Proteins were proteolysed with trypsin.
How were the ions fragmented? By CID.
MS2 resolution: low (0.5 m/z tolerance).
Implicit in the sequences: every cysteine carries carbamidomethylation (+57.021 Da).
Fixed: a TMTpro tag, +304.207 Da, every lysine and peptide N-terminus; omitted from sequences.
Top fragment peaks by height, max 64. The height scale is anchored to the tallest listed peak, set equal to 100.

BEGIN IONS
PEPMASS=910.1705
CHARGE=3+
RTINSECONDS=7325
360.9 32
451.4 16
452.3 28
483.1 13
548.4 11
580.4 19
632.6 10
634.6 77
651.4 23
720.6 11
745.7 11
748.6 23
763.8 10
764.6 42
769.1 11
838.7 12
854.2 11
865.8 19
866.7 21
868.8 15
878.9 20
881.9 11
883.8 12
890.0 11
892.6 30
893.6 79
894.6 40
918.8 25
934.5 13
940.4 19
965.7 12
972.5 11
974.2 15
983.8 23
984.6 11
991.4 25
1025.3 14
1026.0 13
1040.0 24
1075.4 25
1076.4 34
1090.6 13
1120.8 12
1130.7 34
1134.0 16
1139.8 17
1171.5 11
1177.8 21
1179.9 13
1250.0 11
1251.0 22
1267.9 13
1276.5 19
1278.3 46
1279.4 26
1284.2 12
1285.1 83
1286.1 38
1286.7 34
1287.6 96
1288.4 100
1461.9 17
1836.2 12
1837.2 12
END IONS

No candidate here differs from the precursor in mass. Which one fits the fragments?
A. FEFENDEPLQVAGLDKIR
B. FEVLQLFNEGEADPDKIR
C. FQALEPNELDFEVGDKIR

Choose C, FQALEPNELDFEVGDKIR. For the b and y ions, the match counts are 4 for A, 4 for B and 18 for C.

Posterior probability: 0.99
Matched peaks: b5 (893.6), y8++ (634.6), b4 (764.6), b5 isotope (894.6), y3++ (360.9), y5 (892.6), b1 (452.3), y16++ (1075.4), y15++ (1040.0), b3 (651.4), y10++ (748.6), b2 (580.4), b10 (1461.9), y14-H2O++ (974.2), y8 (1267.9), y7 (1120.8), y3 (720.6), b6-H2O (972.5)